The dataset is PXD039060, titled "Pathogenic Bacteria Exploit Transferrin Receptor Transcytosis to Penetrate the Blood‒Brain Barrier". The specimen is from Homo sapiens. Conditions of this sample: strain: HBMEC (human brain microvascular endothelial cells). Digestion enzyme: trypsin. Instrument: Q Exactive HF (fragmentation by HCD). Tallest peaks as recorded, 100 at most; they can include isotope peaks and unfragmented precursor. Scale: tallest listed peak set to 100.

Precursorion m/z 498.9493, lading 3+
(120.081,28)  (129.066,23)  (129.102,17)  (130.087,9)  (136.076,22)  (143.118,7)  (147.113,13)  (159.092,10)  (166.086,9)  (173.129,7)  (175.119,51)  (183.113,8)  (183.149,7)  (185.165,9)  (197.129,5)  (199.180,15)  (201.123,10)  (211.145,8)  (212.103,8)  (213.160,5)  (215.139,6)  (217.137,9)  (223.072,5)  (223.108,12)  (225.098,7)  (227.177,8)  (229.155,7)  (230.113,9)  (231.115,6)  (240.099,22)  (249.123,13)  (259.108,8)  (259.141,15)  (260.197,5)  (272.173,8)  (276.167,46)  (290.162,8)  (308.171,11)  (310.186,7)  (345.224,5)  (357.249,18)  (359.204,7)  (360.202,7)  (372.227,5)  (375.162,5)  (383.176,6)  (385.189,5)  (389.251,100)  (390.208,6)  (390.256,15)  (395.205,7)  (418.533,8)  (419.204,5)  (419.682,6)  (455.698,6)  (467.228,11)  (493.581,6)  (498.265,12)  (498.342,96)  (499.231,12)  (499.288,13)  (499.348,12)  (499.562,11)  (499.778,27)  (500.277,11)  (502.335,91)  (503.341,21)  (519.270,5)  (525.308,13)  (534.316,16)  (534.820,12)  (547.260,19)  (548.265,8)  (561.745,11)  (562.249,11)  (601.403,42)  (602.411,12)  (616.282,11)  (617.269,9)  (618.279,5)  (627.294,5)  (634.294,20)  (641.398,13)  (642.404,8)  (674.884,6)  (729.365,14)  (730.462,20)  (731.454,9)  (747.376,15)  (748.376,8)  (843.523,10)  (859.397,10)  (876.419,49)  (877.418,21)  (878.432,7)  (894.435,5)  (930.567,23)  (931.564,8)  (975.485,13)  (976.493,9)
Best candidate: EQGIHSLEVLITR
Probability correct: 0.99
Modifications: none
Error: +3.9 ppm
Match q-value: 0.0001
Order taken from the database: E1-I4, L7-E8
Peak annotations: 389.251 is y3, 502.335 is y4, 175.119 is y1, 876.419 is b8-H2O, 276.167 is y2, 601.403 is y5, 930.567 is y8, 240.099 is b2-H2O, 877.418 is b8-H2O isotope, 503.341 is y4 isotope, 634.294 is b6-H2O, 547.260 is b5-H2O, 534.316 is y9²⁺, 747.376 is b7-H2O, 199.180 is int LI-CO, 390.256 is y3 isotope, 259.141 is y2-NH3, 975.485 is b9-H2O, 525.308 is y9-H2O²⁺, 534.820 is y9²⁺ isotope, 602.411 is y5 isotope, 308.171 is int GIH, 467.228 is int HSLE, 201.123 is int SL, 843.523 is y7, 185.165 is int VL-CO, 230.113 is a2, 976.493 is b9-H2O isotope, 931.564 is y8 isotope, 748.376 is b7-H2O isotope, 548.265 is b5-H2O isotope, 227.177 is int LI, 183.113 is int SL-H2O, 395.205 is int GIHS, 225.098 is int HS, 173.129 is int SL-CO, 674.884 is y12-NH3²⁺, 215.139 is int IT, 894.435 is b8, 197.129 is int IT-H2O, 372.227 is y3-NH3, 213.160 is int VL